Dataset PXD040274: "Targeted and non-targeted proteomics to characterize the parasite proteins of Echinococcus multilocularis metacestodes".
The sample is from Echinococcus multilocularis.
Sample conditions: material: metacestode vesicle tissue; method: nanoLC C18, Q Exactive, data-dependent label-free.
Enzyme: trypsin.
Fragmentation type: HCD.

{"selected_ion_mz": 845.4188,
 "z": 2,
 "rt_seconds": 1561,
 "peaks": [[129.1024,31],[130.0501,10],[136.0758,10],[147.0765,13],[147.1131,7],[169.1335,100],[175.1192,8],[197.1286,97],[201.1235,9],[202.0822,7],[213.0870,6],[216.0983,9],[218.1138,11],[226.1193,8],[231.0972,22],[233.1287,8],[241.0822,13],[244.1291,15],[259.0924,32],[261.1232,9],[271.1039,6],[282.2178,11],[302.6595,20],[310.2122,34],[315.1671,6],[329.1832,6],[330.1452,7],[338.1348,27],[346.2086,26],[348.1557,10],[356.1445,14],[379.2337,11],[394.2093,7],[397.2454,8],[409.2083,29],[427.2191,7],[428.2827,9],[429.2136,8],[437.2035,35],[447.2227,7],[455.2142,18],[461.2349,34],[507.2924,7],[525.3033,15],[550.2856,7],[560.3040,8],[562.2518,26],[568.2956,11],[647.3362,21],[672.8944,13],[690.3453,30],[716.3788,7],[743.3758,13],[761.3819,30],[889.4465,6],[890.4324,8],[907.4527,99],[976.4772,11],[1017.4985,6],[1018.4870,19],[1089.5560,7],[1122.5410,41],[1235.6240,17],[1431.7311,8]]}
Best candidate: EEPVISQPYSVDKAQ
Estimated probability: 99%
PTMs: none; Elemental formula: C74H116N18O27; Theoretical neutral mass: 1688.8257 Da; Mass error: -1.6 ppm; Explained intensity: 79%; Bonds covered: 11 of 14; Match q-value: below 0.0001; Protein's organism: Echinococcus multilocularis
Assignments: y1-17 at 130.0501, immonium Y at 136.0758, y1 at 147.0765, int(PV-28) at 169.1335, int(PV) at 197.1286, int(IS) at 201.1235, int(SQ) at 216.0983, y2 at 218.1138, int(QP) at 226.1193, a2 at 231.0972, int(PY-28) at 233.1287, b2-18 at 241.0822, int(DK) at 244.1291, b2 at 259.0924, int(PY) at 261.1232, int(PVI) at 310.2122, int(DKA) at 315.1671, y3-17 at 329.1832, int(PYS-18) at 330.1452, b3-18 at 338.1348, y3 at 346.2086, int(PYS) at 348.1557, b3 at 356.1445, int(PVIS) at 397.2454, a4 at 427.2191, b4-18 at 437.2035, int(PYSV) at 447.2227, b4 at 455.2142, y4 at 461.2349, int(PVISQ) at 525.3033, b5-18 at 550.2856, y5 at 560.3040, int(PYSVD) at 562.2518, b5 at 568.2956, y6 at 647.3362, int(PYSVDK) at 690.3453, y13(2+) at 716.3788, y8-18 at 889.4465, y8-17 at 890.4324, y8 at 907.4527, y9-18 at 1017.4985, y9-17 at 1018.4870, y10 at 1122.5410, y11 at 1235.6240